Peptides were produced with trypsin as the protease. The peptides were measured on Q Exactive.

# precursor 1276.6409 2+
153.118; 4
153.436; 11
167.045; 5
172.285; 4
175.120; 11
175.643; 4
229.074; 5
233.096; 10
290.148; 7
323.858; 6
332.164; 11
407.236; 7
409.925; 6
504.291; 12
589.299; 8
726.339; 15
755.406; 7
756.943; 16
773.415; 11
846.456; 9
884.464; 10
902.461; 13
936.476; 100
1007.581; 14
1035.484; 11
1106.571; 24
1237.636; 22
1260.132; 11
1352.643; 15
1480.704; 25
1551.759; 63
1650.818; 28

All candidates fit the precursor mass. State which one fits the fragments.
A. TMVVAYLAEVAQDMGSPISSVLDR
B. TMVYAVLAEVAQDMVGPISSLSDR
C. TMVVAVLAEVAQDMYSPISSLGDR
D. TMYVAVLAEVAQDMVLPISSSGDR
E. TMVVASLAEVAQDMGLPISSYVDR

Candidate E. Matches (b and y ions) = 4 for A, 4 for B, 4 for C, 3 for D and 15 for E.

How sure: 99%
Matched peaks:
175.12: y1+
290.15: y2+
726.34: y6+
936.48: y8+
1106.57: y10+
1237.64: y11+
1352.64: y12+
1480.70: y13+
1551.76: y14+
1650.82: y15+
233.10: b2+
332.16: b3+
589.30: b6+
773.42: b8+
902.46: b9+
755.41: b8-H2O+
884.46: b9-H2O+